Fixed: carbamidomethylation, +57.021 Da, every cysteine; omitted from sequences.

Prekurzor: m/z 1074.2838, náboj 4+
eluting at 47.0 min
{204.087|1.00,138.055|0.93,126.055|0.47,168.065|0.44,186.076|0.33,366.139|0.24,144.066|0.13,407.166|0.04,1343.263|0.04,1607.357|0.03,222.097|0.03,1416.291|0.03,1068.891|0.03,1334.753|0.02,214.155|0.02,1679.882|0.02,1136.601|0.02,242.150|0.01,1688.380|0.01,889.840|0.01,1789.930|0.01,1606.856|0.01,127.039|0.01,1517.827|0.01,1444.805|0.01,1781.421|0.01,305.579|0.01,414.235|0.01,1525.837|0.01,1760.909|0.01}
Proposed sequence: unassigned

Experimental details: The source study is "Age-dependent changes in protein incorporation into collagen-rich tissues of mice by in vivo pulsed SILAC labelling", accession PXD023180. The sample material stems from Mus musculus. Sample details: treatment: pulsed SILAC heavy lysine diet. enzyme=trypsin. Peptide fragmentation: HCD.